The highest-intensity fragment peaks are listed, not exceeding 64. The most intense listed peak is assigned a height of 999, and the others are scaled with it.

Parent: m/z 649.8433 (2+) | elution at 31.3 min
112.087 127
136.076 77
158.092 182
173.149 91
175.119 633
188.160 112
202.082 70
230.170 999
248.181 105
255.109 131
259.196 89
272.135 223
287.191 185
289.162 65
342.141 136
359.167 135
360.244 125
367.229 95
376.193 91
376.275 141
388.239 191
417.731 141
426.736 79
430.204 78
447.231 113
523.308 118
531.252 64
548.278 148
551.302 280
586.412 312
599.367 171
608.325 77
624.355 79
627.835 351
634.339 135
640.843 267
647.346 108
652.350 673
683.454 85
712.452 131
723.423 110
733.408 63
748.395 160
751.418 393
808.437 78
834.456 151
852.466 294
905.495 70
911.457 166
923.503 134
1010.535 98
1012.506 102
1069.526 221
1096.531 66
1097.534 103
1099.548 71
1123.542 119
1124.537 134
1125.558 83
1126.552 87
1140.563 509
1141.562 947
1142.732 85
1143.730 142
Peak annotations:
ion	m/z
y1	175.119
y2	289.162
y3	376.193
y4	447.231
y5	548.278
y6	647.346
y7	748.395
y8	911.457
y9	1012.506
b1	287.191
b2	388.239
b3	551.302
b4	652.350
b5	751.418
b6	852.466
b7	923.503
b8	1010.535
y1-NH3	158.092
y2-NH3	272.135
y3-NH3	359.167
y4-NH3	430.204
y5-NH3	531.252
b4-H2O	634.339
b5-H2O	733.408
b6-H2O	834.456
b7-H2O	905.495
a1	259.196
a2	360.244
a3	523.308
a4	624.355
a5	723.423
precursor-H2O 2+	640.843
int(SN)	202.082
Imm-R-NH3	112.087
Imm-Y	136.076
whole tag	230.170
Peptide matches:
1. [+229.1629]-GTYTVTASNR (99%)
Modified residues: a TMT 6/10/11-plex tag on the N-terminus
Monoisotopic mass: 1297.6829 Da
Precursor error: -8.4 ppm
Share of listed intensity explained: 59%
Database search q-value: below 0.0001
Species: Equus caballus
Observed mass: 1297.672 Da

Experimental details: Sample organism: Equus caballus. Sample details: strain: Warmblood; material: gluteus medius muscle; mixed groups: myofibrillar myopathy and control horses in one TMT10 set; extract: RIPA buffer protein extract, tryptic peptides. Digested with trypsin. Instrument of acquisition: Q Exactive HF.